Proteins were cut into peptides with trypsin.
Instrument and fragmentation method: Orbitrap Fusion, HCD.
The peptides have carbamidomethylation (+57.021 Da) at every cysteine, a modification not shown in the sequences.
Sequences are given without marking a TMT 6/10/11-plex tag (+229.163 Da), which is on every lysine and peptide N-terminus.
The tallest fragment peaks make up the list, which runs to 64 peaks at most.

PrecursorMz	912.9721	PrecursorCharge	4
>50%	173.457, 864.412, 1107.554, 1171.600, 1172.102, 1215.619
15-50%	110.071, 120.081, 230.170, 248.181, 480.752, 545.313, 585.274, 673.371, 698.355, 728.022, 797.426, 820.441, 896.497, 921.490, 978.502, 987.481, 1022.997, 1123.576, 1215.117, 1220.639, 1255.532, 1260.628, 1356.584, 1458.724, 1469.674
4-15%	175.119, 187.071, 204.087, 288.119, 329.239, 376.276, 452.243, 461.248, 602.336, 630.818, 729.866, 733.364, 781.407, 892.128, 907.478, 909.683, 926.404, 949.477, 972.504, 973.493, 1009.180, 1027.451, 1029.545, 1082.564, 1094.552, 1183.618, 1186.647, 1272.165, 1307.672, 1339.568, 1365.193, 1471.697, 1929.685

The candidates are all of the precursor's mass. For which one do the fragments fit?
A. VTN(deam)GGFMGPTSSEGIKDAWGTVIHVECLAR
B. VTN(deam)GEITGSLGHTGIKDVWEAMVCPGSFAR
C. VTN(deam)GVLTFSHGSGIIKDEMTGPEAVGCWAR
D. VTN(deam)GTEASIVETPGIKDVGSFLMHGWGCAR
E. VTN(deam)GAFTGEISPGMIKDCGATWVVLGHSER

Option E, VTN(deam)GAFTGEISPGMIKDCGATWVVLGHSER. The number of matched b and y ions is 5 for A, 6 for B, 5 for C, 5 for D and 23 for E.

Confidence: 0.98
Ion assignments: 175.119 (y1); 585.274 (y5); 698.355 (y6); 797.426 (y7); 896.497 (y8); 1082.564 (y9); 1183.618 (y10); 1471.697 (y13); 972.504 (y15²⁺); 1094.552 (y17²⁺); 1171.600 (y19²⁺); 781.407 (y19³⁺); 1215.117 (y20²⁺); 329.239 (b1); 545.313 (b3); 602.336 (b4); 673.371 (b5); 820.441 (b6); 921.490 (b7); 978.502 (b8); 1107.554 (b9); 1220.639 (b10); 1307.672 (b11); 288.119 (TGE internal); 110.071 (Imm-H); 120.081 (Imm-F); 230.170 (tag ion); 1172.102 (y19²⁺+i); 1215.619 (y20²⁺+i)